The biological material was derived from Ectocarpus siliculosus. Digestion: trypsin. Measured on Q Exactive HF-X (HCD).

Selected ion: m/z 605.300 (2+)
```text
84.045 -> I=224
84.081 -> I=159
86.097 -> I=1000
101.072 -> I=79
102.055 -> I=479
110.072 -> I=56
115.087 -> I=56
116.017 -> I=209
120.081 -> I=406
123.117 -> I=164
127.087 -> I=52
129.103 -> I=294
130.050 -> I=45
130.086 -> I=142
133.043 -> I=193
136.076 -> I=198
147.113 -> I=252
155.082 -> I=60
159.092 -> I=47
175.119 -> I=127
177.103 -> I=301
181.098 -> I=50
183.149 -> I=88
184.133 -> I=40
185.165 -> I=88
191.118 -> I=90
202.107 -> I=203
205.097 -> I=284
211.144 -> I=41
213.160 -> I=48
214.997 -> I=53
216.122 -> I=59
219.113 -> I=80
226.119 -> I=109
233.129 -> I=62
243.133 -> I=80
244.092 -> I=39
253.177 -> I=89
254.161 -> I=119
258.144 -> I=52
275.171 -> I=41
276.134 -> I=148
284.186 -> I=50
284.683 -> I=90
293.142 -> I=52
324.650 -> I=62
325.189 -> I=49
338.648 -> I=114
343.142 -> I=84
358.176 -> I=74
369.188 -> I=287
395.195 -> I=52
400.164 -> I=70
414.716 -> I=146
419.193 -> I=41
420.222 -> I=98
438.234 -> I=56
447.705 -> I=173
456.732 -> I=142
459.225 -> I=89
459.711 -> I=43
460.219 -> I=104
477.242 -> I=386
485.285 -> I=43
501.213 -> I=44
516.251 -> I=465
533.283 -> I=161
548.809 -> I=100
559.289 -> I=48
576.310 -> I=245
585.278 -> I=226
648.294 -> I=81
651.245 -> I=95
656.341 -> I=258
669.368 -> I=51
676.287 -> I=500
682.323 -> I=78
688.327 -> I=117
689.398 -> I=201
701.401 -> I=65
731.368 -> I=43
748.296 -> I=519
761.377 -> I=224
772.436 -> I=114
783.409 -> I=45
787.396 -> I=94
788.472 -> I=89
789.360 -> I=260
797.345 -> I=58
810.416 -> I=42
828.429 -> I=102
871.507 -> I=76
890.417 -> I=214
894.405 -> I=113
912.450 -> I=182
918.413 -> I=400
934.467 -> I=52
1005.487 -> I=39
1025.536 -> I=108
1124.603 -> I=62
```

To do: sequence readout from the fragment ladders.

The precursor appears at m/z 605.300 with charge 2+; its neutral mass is 1208.585 Da.

y series (read from the C-terminus; start 19.018, water plus a proton):
y1 147.113: +128.095 = K
y2 275.171: +128.058 = Q
y3 438.234: +163.063 = Y
y5 688.327: +250.093 = a gap (could be S + Y, in either order)
y6 787.396: +99.069 = V
y7 934.467: +147.071 = F
Subtracting the last y ion from MH+: 275.13 = a gap (could be F + Q, or K + M(+15.99), in either order)

b ladder from the N-terminus, baseline proton = 1.007:
b2 205.097: +204.090 = a gap (could be F + G, in either order)
b3 276.134: +71.037 = A

Sequence with mass gaps: [gap 204.090]AFV[gap 250.093]YQK.

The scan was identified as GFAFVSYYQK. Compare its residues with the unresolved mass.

- GF: calculated 204.090, observed 204.090
- SY: calculated 250.095, observed 250.093
Peptide mass: 1208.587 Da (calculated).

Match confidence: 0.99
Assignments:
y1 147.113
y2 275.171
y3 438.234
y5 688.327
y6 787.396
y7 934.467
b2 205.097
b3 276.134
y1-H2O 129.103
y1-NH3 130.086
y2-NH3 258.144
y7-NH3^2+ 459.225
a2 177.103
imm Q-NH3 84.045
imm K-NH3 84.081
imm Q 101.072
imm F 120.081
imm Y 136.076
Another precursor seems to contribute: VDRNAINELVLVGGSTR/3 at m/z 605.00, with y1 175.119, y4 420.222, y5 477.242, y6 576.310, b6 669.368, y7 689.398, b7 783.409, b8 912.450, b9 1025.536, b10 1124.603